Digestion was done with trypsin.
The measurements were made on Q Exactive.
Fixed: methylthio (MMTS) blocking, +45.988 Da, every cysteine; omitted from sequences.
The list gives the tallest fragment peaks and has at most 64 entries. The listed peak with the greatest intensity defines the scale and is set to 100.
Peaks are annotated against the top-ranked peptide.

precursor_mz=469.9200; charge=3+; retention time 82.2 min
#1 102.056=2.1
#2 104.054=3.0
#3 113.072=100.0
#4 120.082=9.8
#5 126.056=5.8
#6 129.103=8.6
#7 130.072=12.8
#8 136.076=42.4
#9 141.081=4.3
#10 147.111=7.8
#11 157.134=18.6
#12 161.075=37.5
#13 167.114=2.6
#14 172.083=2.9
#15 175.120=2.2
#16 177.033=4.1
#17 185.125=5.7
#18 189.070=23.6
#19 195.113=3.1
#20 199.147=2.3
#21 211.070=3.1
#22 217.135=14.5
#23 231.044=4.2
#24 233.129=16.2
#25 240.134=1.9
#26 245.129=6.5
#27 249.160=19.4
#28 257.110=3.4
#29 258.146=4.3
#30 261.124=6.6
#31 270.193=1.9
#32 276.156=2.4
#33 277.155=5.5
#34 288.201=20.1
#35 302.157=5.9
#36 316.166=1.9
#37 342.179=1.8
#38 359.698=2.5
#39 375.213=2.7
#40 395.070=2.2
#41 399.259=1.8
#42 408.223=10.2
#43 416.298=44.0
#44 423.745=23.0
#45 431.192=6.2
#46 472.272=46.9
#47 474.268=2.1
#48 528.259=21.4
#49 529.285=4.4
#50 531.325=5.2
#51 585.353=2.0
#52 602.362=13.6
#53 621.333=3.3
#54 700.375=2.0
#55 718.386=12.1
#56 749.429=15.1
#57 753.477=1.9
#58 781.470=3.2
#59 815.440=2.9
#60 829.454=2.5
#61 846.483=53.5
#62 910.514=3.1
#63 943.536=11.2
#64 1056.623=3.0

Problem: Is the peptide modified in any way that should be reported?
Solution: None.

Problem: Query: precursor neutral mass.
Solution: Applying (m/z − 1.00728) × 3 yields 1406.738 Da.

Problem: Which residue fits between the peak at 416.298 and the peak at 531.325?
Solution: The residue mass of aspartate (D) is 115.027, which matches the gap of 115.027.

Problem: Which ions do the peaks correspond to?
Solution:
| m/z | ion |
|---|---|
| 846.483 | y7 |
| 472.272 | y8(2+) |
| 416.298 | y3 |
| 136.076 | Y immonium |
| 161.075 | a2 |
| 189.070 | b2 |
| 423.745 | y7(2+) |
| 249.160 | internal IY-28 |
| 233.129 | internal YP-28 |
| 749.429 | y6 |
| 217.135 | internal PF-28 |
| 602.362 | y5 |
| 943.536 | y8 |
| 120.082 | F immonium |
| 129.103 | y1-18 |
| 147.111 | y1 |
| 261.124 | internal YP |
| 245.129 | internal PF |
| 431.192 | internal PFAD |
| 302.157 | b3 |
| 277.155 | internal IY |
| 531.325 | y4 |
| 195.113 | internal PP |
| 104.054 | M immonium |
| 829.454 | y7-17 |
| 700.375 | internal PFADIR |
| 270.193 | internal IR |
| 316.166 | internal PFA |
| 342.179 | internal PPF |

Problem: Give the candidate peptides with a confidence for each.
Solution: GMIYPPFADIRK - 99%